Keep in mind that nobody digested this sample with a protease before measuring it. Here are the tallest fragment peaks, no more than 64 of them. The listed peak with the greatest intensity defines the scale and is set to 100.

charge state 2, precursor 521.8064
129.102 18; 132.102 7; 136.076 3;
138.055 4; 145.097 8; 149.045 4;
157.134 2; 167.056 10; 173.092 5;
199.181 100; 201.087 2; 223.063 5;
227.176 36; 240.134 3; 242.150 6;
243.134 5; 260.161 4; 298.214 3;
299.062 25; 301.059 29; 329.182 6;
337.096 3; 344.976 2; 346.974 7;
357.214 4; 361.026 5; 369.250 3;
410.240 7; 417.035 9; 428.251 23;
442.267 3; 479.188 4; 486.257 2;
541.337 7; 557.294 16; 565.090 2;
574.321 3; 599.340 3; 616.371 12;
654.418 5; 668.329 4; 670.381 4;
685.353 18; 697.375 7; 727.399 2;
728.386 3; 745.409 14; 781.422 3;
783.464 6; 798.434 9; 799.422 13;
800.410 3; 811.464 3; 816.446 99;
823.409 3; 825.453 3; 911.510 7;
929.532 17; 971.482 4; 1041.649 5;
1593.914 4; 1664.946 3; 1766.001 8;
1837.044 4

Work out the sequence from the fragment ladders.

The neutral mass is 1041.598 Da for the 2+ precursor at m/z 521.8064.

With water plus a proton (19.018) as the starting point, the y ladder from the C-terminus reads:
y1 132.102: +113.084 = L/I
y2 260.161: +128.059 = Q
y? 616.371: +356.210 = a gap (residues unknown)
y? 745.409: +129.038 = E
y? 816.446: +71.037 = A
y? 929.532: +113.086 = L/I
Between the last y ion and the whole peptide (MH+): 113.07 = L/I

b series, reading in from the N-terminus, initial value a proton (1.007):
b2 227.176: +226.169 = a gap consistent with L/I + L/I
b3 298.214: +71.038 = A
b? 654.418: +356.204 = a gap (residues unknown)
b? 783.464: +129.046 = E
Step from the final b ion to the whole peptide (MH+ - H2O): 241.13 = a gap consistent with L/I + Q

Across the two ladders, b 654.418 to the complement of y 616.371: 227.18 = a gap consistent with K + V

Combined: LLAE{227.18}EQL. These steps give only the mass of each gap. L stands for leucine or isoleucine, which have the same mass.

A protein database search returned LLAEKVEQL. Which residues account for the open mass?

Gap 227.18 -> KV (227.163)
Calculated mass 1041.607 Da; observed 1041.598 Da.

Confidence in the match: 99%
Peaks accounted for:
y1	132.102
y2	260.161
y5	616.371
y6	745.409
y7	816.446
y8	929.532
b2	227.176
b3	298.214
b6	654.418
b7	783.464
y2-H2O	242.150
y2-NH3	243.134
y5-NH3	599.340
y6-H2O	727.399
y6-NH3	728.386
y7-H2O	798.434
y7-NH3	799.422
a2	199.181
int. AE-CO	173.092
int. AE	201.087
int. AEK	329.182
int. EKV	357.214
int. AEKV	428.251
int. LAEK	442.267
int. EKVE	486.257